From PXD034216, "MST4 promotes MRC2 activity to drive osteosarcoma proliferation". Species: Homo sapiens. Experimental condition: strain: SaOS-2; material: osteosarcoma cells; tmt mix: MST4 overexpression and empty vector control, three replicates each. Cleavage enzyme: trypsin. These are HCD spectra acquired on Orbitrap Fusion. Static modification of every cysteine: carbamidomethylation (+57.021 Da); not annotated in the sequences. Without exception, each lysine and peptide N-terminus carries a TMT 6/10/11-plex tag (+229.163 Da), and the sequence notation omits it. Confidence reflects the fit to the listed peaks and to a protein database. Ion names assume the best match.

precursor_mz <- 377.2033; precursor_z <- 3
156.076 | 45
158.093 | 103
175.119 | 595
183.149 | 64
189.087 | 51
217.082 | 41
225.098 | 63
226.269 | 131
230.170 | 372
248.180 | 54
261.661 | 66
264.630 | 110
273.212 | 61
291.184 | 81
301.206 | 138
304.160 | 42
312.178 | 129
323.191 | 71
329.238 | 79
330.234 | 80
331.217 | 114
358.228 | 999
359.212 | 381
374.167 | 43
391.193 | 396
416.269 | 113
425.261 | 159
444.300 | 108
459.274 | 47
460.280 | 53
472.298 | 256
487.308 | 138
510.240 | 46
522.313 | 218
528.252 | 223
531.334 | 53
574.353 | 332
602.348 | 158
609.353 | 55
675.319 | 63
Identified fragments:
175.119 → y1 +R
304.160 → y2 +E
391.193 → y3 +S
528.252 → y4 +H
264.630 → y4^2
675.319 → y5 +F
301.206 → b1 +A
358.228 → b2 +G
602.348 → b4 +PF
158.093 → y1-NH3
374.167 → y3-NH3
510.240 → y4-H2O
273.212 → a1
330.234 → a2
574.353 → a4
189.087 → SE-CO internal
217.082 → SE internal
225.098 → HS internal
230.170 → whole tag
Peptide call: AGPFHSER - 99%
PTMs: only the fixed ones
Formula: C47[13C]4H77N14[15N]O14
Calculated mass: 1128.5879 Da
Mass error: +0.2 ppm
Explained intensity: 62%
Species: Homo sapiens